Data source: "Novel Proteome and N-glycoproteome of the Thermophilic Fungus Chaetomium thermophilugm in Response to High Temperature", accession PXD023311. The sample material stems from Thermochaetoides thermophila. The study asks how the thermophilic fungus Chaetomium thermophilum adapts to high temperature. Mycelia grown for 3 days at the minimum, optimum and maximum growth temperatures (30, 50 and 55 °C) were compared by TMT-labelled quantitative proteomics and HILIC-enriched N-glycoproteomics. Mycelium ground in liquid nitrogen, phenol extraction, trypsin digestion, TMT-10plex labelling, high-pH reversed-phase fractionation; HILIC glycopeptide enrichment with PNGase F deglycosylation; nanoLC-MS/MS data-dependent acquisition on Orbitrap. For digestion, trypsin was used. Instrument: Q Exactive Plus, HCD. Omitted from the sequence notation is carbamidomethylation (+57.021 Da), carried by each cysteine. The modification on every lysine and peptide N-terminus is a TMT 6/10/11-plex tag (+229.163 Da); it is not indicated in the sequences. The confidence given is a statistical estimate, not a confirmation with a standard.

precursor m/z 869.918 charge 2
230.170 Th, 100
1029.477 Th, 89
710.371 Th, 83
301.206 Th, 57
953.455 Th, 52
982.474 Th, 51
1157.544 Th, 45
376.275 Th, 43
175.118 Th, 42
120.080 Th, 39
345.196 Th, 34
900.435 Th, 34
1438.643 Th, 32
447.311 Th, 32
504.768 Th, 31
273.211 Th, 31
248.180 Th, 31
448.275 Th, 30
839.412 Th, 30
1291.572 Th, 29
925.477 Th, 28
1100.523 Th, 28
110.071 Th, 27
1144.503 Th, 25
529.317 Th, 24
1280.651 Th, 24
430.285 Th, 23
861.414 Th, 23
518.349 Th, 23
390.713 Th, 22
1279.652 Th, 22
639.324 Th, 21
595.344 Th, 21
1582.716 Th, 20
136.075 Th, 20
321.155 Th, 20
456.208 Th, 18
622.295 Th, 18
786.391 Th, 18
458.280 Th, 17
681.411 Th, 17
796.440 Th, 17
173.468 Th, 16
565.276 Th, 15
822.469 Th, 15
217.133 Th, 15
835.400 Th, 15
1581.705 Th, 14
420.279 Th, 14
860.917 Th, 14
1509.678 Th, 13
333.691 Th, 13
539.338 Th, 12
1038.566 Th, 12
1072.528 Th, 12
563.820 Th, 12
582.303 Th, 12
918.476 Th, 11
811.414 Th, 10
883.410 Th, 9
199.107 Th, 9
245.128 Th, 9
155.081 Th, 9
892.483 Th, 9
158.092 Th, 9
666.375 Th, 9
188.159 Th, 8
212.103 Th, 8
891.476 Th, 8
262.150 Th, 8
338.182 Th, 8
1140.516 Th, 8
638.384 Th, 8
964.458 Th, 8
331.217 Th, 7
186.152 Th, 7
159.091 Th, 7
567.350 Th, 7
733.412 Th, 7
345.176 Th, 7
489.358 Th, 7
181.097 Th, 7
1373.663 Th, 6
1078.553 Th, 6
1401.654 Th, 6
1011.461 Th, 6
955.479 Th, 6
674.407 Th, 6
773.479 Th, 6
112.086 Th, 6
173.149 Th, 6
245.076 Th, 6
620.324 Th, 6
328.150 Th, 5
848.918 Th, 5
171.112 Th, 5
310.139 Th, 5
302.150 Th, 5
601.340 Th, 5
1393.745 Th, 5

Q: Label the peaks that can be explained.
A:
  230.17 tag ion
  1029.48 y8
  710.37 b4
  301.21 b1
  953.46 b6
  1157.54 b8
  175.12 y1
  120.08 Imm-F
  900.44 y7
  1438.64 y11
  273.21 a1
  448.28 b2
  839.41 b5
  1291.57 y10
  1100.52 b7
  1144.50 y9
  861.41 prec-NH3++
  639.32 y5
  595.34 b3
  136.08 Imm-Y
  321.16 y2-NH3
  622.30 y5-NH3
  786.39 y6
  565.28 y4-NH3
  217.13 internal-PF-CO
  420.28 a2
  860.92 prec-H2O++
  1072.53 a7
  582.30 y4
  811.41 a5
  883.41 y7-NH3
  245.13 internal-PF
  155.08 internal-GP
  158.09 y1-NH3
  338.18 y2
  1140.52 b8-NH3
  567.35 a3
  1373.66 a10
  1401.65 b10
  1011.46 y8-H2O
  112.09 Imm-R-NH3
  245.08 internal-DE
  302.15 internal-FGP

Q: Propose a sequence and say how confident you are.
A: AFFDENFGPFYR
Confidence in the match: 0.90

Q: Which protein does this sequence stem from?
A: Hedgehog receptor-like protein (CTHT_0043300, G0SAS3, Chaetomium thermophilum), residues 406 to 417.

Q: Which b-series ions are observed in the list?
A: b1, b2, b3, b4, b5, b6, b7, b8 and b10.